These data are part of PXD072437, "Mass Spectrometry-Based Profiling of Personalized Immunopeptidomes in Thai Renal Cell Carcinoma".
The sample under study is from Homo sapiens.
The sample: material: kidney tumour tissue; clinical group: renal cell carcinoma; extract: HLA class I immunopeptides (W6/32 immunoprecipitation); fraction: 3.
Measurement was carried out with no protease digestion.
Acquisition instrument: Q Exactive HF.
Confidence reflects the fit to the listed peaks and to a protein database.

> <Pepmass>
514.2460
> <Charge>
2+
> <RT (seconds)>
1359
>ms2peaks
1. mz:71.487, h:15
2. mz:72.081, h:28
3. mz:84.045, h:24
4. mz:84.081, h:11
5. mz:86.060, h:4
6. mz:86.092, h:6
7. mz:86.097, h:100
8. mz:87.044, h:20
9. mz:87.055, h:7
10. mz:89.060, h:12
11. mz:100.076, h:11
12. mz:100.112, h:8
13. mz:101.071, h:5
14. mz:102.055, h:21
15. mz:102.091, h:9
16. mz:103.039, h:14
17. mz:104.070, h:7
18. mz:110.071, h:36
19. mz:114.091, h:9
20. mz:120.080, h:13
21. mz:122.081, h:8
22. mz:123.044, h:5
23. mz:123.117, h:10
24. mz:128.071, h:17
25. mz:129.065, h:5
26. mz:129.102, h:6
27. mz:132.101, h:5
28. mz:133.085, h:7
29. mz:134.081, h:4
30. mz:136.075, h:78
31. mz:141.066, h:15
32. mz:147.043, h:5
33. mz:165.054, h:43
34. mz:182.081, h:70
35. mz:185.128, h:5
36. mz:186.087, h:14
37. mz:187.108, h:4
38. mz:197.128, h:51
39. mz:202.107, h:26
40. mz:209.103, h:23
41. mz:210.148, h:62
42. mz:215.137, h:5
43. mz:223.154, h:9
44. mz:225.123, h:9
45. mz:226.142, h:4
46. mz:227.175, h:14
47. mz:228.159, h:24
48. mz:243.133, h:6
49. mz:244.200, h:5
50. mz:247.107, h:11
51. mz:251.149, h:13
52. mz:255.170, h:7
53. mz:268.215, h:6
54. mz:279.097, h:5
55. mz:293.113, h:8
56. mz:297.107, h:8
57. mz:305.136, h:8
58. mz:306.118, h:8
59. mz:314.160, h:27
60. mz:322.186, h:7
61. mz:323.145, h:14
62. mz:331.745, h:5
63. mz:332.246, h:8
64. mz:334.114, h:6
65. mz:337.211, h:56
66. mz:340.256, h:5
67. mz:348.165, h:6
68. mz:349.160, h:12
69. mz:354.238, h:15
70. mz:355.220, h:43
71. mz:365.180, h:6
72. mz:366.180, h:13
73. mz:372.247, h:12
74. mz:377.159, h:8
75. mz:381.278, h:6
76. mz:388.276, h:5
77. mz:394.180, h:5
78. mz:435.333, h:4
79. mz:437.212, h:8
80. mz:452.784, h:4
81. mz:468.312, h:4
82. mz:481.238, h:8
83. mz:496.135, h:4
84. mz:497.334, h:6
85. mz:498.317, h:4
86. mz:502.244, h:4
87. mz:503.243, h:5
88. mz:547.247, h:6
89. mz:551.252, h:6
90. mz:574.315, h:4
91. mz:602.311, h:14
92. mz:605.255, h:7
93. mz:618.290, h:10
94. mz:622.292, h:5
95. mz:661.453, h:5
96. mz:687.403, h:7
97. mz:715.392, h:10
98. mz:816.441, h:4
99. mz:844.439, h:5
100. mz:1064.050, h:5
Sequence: (pyro)-QLANAHIDY (fairly confident, 95%)
Modified residues: cyclisation to pyroglutamate on the N-terminus
Chemical formula: C46H66N12O15
Error: +0.4 ppm
Cleavages seen: 5 of 8
Source protein: Host cell factor 2 (HCFC2, Q9Y5Z7)
Position in protein: 747-755
Organism: Homo sapiens
Stretches of unproven order: Q1-L2, A3-A5
Ions assigned:
84.045 → a1
86.097 → immonium L/I
87.055 → immonium N
101.071 → immonium Q
110.071 → immonium H
136.075 → immonium Y
182.081 → y1
197.128 → a2
225.123 → b2
279.097 → y2-H2O
297.107 → y2
322.186 → internal AHI
323.145 → internal NAH
394.180 → internal ANAH
437.212 → internal AHID
481.238 → b5
547.247 → y4
618.290 → b6